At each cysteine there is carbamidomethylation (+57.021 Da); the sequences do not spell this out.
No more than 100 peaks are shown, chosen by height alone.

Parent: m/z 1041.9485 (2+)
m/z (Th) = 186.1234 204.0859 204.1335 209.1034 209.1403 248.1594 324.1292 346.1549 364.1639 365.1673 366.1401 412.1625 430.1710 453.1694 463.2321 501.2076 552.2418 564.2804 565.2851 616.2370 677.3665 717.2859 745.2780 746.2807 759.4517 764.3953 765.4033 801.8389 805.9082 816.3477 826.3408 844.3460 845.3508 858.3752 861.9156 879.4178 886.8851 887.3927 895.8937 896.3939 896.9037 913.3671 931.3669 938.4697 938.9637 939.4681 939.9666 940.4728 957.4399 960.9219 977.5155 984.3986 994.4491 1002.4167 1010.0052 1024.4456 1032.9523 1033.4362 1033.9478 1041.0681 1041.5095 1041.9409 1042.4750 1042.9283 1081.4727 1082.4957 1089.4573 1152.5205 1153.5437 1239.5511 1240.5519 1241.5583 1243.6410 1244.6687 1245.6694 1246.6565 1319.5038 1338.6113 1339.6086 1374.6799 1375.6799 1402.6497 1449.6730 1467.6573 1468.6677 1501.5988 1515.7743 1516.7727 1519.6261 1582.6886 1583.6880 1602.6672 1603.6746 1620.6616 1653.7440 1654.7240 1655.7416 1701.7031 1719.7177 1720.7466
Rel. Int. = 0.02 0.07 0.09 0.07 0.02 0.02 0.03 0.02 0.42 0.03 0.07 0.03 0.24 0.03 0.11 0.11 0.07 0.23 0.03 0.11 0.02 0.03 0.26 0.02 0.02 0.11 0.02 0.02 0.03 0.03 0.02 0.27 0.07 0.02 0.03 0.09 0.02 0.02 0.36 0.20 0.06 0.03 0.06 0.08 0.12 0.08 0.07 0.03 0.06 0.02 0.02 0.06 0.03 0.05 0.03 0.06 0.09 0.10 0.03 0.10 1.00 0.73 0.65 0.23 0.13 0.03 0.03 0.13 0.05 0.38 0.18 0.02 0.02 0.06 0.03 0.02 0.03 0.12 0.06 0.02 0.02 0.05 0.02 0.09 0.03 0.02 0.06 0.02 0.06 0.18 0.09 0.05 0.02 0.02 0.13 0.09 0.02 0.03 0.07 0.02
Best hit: YEHADEVSASDDSITVCGK
Probability: 99%
Calculated mass: 2081.8848 Da
Mass error: -1.1 ppm
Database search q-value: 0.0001
Neutral mass: 2081.882 Da
Order taken from the database: Y1-E2, G18-K19
Peak labels: 186.1234 (y2-18); 204.1335 (y2); 209.1034 (internal HA); 324.1292 (internal HAD); 346.1549 (y3-18); 364.1639 (y3); 365.1673 (y3 isotope); 412.1625 (b3-18); 430.1710 (b3); 453.1694 (internal EHAD); 463.2321 (y4); 501.2076 (b4); 564.2804 (y5); 565.2851 (y5 isotope); 616.2370 (b5); 677.3665 (y6); 717.2859 (a6); 745.2780 (b6); 746.2807 (b6 isotope); 764.3953 (y7); 765.4033 (y7 isotope); 801.8389 (b15-18^2+); 816.3477 (a7); 826.3408 (b7-18); 844.3460 (b7); 845.3508 (b7 isotope); 879.4178 (y8); 886.8851 (y17-18^2+); 887.3927 (y17-18^2+ isotope); 895.8937 (y17^2+); 896.3939 (y17^2+ isotope); 913.3671 (b8-18); 931.3669 (b8); 984.3986 (b9-18); 994.4491 (y9); 1002.4167 (b9); 1032.9523 (precursor-18^2+); 1033.4362 (precursor-17^2+); 1041.9409 (precursor^2+); 1081.4727 (y10); 1089.4573 (b10); 1152.5205 (y11); 1239.5511 (y12); 1240.5519 (y12 isotope); 1241.5583 (y12 2nd isotope); 1319.5038 (b12); 1338.6113 (y13); 1339.6086 (y13 isotope); 1467.6573 (y14); 1468.6677 (y14 isotope); 1501.5988 (b14-18); 1519.6261 (b14); 1582.6886 (y15); 1583.6880 (y15 isotope); 1602.6672 (b15-18); 1603.6746 (b15-18 isotope); 1620.6616 (b15); 1701.7031 (b16-18); 1719.7177 (b16)

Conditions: The proteins were cleaved with trypsin.